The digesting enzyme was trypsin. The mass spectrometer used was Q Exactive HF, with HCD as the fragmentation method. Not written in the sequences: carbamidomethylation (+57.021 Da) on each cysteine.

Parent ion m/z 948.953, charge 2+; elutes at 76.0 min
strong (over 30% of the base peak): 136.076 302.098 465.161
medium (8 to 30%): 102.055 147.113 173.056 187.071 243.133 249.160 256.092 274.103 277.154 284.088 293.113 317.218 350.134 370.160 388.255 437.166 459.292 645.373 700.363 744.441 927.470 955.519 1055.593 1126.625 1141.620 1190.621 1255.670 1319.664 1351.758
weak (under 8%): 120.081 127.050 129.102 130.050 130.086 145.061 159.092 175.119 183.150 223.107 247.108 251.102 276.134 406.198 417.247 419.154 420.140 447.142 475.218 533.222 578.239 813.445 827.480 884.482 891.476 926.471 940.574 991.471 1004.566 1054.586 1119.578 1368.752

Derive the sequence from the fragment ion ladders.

The neutral mass calculated from the precursor m/z 948.953 and charge 2+ is 1895.891 Da.

For the y series, read from the C-terminus and start from water plus a proton (19.018):
y1 147.113: +128.095 = K
y3 317.218: +170.105 = a gap, perhaps A + V, or G + L/I
y4 388.255: +71.037 = A
y5 459.292: +71.037 = A
y6 645.373: +186.081 = W
y7 744.441: +99.068 = V
y8 891.476: +147.035 = M(+15.99)
y9 1004.566: +113.090 = L/I
y10 1119.578: +115.012 = D
y11 1190.621: +71.043 = A
y12 1319.664: +129.043 = E
Going from the last y ion to the whole peptide (MH+): 577.23 = an unresolved gap

b series, N-terminal end first, starting from the mass of a proton (1.007):
b2 173.056: +172.049 = a gap, perhaps D + G
b3 302.098: +129.042 = E
b4 465.161: +163.063 = Y
b5 578.239: +113.078 = L/I

What the steps support is <gap 172.049>EYLEADLM(ox)VWAA<gap 170.105>K; they leave the rest open. I and L are not distinguished.

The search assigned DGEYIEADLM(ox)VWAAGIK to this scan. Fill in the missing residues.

172.049 = DG (calculated 172.048)
170.105 = GI (calculated 170.106)
Peptide mass: 1895.898 Da (calculated).

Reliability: 99%
Marked peaks: 147.113 -> y1; 317.218 -> y3; 388.255 -> y4; 459.292 -> y5; 645.373 -> y6; 744.441 -> y7; 891.476 -> y8; 1004.566 -> y9; 1119.578 -> y10; 1190.621 -> y11; 1319.664 -> y12; 173.056 -> b2; 302.098 -> b3; 465.161 -> b4; 578.239 -> b5; 129.102 -> y1-18; 130.086 -> y1-17; 827.480 -> y8-64; 1055.593 -> y10-64; 1126.625 -> y11-64; 1255.670 -> y12-64; 1368.752 -> y13-64; 284.088 -> b3-18; 145.061 -> a2; 274.103 -> a3; 437.166 -> a4; 187.071 -> int GE; 243.133 -> int IE; 249.160 -> int YI-28; 277.154 -> int YI; 293.113 -> int EY; 350.134 -> int GEY; 406.198 -> int EYI; 475.218 -> int DLM(ox)V; 102.055 -> immonium E; 136.076 -> immonium Y; 159.092 -> immonium W